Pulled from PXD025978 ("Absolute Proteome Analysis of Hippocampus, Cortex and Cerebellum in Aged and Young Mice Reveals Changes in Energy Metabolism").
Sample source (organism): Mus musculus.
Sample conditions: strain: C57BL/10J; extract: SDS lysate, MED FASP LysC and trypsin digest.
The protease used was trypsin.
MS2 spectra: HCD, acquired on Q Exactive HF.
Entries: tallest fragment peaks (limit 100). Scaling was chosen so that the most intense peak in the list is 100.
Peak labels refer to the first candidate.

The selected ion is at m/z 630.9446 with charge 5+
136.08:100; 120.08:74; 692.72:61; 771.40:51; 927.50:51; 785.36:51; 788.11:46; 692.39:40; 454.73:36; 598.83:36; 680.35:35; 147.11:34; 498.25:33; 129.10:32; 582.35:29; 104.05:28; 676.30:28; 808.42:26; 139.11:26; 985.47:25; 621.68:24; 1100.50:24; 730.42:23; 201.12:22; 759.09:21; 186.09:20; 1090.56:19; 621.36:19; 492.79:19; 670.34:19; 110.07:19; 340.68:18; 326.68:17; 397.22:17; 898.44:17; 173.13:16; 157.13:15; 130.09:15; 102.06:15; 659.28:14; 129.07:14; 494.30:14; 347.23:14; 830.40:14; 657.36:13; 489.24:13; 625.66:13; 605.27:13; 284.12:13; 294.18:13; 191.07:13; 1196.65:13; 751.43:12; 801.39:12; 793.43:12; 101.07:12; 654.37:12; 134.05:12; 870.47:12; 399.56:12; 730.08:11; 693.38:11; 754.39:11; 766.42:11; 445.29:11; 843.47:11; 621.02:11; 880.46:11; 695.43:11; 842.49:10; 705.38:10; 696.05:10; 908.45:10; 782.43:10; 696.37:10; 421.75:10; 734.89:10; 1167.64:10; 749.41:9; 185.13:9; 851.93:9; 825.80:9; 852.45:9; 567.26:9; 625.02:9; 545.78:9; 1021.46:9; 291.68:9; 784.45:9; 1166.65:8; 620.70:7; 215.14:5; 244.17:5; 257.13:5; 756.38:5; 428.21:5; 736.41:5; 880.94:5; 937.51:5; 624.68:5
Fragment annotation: 147.11 [y1 +K], 445.29 [y4 +AAR], 582.35 [y5 +H], 291.68 [y5++], 695.43 [y6 +I], 842.49 [y7 +F], 421.75 [y7++], 492.79 [y9++ +AA], 1196.65 [y11 +PD], 598.83 [y11++], 399.56 [y11+++], 621.36 [y17+++], 654.37 [y18+++ +V], 692.39 [y19+++ +N], 730.08 [y20+++ +L], 759.09 [y21+++ +S], 788.11 [y22+++ +S], 825.80 [y23+++ +L], 129.07 [b2 +AG], 186.09 [b3 +G], 257.13 [b4 +A], 605.27 [b7 +FSN], 676.30 [b8 +A], 129.10 [y1-H2O], 130.09 [y1-NH3], 659.28 [b8-NH3], 771.40 [b16-NH3++], 101.07 [a2], 284.12 [PGE internal], 102.06 [imm(E)], 110.07 [imm(H)], 120.08 [imm(F)], 621.68 [y17+++ isotope], 692.72 [y19+++ isotope], 730.42 [y20+++ isotope]
Plausible peptides: {"AGGAFSNALSSLNVLRPGEIPDAAFIHAARK": "99%"}
PTMs: none | Calculated mass: 3149.6734 Da | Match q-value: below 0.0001 | From protein: PAX3- and PAX7-binding protein 1 (Paxbp1, P58501)